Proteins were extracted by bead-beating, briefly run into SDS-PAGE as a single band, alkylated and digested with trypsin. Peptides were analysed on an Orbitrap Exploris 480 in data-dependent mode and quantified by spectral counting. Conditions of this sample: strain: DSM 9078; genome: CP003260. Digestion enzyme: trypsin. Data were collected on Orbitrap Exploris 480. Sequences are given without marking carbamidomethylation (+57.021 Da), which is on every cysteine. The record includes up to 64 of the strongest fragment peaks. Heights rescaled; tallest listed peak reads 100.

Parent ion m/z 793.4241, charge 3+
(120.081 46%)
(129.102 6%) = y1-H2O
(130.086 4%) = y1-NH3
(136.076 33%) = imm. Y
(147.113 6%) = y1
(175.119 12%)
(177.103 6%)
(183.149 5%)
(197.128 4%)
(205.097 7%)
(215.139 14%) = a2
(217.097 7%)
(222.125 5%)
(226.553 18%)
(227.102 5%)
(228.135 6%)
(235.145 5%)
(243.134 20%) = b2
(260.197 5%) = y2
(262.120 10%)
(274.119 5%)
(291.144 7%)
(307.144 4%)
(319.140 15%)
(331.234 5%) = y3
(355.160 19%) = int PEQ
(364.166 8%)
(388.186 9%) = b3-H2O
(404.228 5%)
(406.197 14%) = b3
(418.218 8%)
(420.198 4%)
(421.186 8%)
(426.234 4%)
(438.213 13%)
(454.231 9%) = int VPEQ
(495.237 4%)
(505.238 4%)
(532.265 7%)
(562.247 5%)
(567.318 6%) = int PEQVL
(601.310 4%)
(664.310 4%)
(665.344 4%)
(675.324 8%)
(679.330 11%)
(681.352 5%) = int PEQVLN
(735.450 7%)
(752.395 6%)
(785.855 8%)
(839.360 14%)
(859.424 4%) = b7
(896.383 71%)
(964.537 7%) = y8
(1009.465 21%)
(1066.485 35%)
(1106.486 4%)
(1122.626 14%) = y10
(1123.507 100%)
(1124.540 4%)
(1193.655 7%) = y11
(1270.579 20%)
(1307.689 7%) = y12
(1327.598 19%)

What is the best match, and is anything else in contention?
ELYVPEQVLNAGTTQYQLALK [confident]

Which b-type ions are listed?
b2, b3 and b7.

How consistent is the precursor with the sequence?
Theory gives m/z 793.4249; the error is then -1.0 ppm.

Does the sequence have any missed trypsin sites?
It has none.

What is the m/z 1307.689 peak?
At m/z 1307.689: y12, corresponding to the last 12 residues (NAGTTQYQLALK), charge 1+.